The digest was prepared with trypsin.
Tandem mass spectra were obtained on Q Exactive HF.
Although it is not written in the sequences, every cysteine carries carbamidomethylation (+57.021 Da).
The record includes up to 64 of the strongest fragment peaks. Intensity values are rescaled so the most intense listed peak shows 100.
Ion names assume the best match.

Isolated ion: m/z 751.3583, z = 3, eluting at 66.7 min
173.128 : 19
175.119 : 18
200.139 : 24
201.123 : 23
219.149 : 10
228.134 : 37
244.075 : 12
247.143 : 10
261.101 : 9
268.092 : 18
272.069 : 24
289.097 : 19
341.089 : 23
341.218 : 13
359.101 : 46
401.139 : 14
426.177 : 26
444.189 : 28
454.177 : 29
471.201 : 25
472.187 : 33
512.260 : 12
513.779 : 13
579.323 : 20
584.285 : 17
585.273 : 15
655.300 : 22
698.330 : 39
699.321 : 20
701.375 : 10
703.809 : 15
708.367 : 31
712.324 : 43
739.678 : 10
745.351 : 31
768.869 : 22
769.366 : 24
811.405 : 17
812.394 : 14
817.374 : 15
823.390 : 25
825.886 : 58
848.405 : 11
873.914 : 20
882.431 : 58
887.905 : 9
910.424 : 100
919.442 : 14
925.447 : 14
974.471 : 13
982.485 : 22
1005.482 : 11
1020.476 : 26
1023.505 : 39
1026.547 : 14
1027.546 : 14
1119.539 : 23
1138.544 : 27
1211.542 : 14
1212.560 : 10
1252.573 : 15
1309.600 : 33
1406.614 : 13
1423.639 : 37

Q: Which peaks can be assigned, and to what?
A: {"internal SI-CO": 173.128, "internal IN-CO": 200.139, "internal SI": 201.123, "internal IN": 228.134, "a2": 261.101, "b2-NH3": 272.069, "b2": 289.097, "internal IIN": 341.218, "b3-NH3": 359.101, "internal NGND": 401.139, "b4-H2O": 471.201, "b4-NH3": 472.187, "y8++": 512.260, "y4": 579.323, "b5-H2O": 584.285, "b5-NH3": 585.273, "y11++": 655.300, "b6-H2O": 698.330, "b6-NH3": 699.321, "y12-NH3++": 703.809, "y5": 708.367, "y12++": 712.324, "precursor-H2O+++": 745.351, "y13++": 768.869, "y13++ M+1": 769.366, "b7-H2O": 811.405, "b7-NH3": 812.394, "y14-NH3++": 817.374, "y6": 823.390, "y14++": 825.886, "y15-NH3++": 873.914, "y15++": 882.431, "y7": 910.424, "b8-H2O": 925.447, "y17++": 982.485, "y8-H2O": 1005.482, "y8": 1023.505, "y9": 1138.544, "b11-H2O": 1211.542, "y10": 1252.573, "y11": 1309.600, "y12-NH3": 1406.614, "y12": 1423.639}

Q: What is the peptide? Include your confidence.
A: QCSIININGNDISDEFREK (99%)

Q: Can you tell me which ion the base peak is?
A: m/z: 910.424 | Ion: y7 | Description: the last 7 residues (SDEFREK), charge 1+

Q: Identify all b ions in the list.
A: b2.